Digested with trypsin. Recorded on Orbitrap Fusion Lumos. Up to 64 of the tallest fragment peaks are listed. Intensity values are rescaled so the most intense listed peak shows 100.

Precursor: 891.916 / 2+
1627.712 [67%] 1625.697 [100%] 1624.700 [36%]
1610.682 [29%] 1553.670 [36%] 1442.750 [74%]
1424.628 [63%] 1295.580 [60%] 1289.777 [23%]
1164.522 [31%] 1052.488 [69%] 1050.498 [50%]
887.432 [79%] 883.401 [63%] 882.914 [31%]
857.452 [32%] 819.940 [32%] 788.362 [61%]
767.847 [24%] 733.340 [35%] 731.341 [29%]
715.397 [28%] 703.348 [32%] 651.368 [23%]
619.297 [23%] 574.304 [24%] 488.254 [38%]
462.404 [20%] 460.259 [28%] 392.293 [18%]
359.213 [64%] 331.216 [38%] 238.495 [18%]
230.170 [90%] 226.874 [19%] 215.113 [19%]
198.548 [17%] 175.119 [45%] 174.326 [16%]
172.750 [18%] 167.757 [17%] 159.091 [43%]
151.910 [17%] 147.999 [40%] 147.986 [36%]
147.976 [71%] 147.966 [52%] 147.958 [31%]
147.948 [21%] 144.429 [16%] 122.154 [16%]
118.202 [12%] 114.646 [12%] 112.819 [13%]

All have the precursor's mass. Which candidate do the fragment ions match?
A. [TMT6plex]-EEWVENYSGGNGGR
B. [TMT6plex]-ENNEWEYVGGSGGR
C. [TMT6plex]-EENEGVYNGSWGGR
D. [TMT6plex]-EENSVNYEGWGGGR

Answer: C

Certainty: very high
Ions assigned:
  175.119 y1
  619.297 y6
  733.340 y7
  1052.488 y10
  1295.580 y12
  1424.628 y13
  359.213 b1
  488.254 b2
  731.341 b4
  788.362 b5
  887.432 b6
  1050.498 b7
  215.113 y2-17
  331.216 a1
  460.259 a2
  574.304 a3
  703.348 a4
  882.914 parent-18^2
  883.401 parent-17^2
  159.091 immonium W
  230.170 tag ion